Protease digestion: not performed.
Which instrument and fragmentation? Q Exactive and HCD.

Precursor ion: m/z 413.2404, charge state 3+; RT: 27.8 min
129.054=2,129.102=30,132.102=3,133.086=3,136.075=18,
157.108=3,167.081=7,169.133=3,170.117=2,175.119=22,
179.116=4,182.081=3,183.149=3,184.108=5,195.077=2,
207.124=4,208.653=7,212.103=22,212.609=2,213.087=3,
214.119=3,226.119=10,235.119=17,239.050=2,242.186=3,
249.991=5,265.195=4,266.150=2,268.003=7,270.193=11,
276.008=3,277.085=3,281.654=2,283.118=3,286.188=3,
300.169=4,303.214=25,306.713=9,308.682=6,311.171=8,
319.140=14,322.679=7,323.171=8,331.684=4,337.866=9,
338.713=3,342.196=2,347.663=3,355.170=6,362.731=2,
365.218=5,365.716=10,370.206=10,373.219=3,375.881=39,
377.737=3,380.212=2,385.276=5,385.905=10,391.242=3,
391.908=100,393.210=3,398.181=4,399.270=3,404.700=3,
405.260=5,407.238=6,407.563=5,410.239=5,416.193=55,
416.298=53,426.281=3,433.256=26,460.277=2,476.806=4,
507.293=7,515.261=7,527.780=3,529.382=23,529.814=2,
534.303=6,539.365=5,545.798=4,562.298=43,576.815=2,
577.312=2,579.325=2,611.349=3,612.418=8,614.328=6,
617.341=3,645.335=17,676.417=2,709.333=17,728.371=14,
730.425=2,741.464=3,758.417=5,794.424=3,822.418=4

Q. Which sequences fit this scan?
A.
  RLYEM[Oxidation]ILKR, 0.99

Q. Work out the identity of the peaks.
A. 391.908: p-CH4SO+++, 416.298: y(3)+, 562.298: b(4)+, 433.256: b(3)+, 303.214: y(2)+, 529.382: y(4)+, 175.119: y(1)+, 136.075: imm(Y), 645.335: b(5)-CH4SO+, 709.333: b(5)+, 270.193: b(2)+, 306.713: y(5)-CH4SO++, 612.418: y(5)-CH4SO+, 208.653: y(3)++, 355.170: b(5)++, 534.303: a(4)+, 407.238: p-H2O+++, 405.260: a(3)+, 407.563: p-NH3+++, 758.417: b(6)-CH4SO+, 265.195: y(4)++, 822.418: b(6)+, 794.424: a(6)+, 338.713: y(5)++, 286.188: y(2)-NH3+, 399.270: y(3)-NH3+, 741.464: y(6)-CH4SO+, 157.108: y(1)-H2O+, 281.654: b(4)++, 676.417: y(5)+

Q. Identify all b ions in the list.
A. b2, b3, b4, b5 and b6.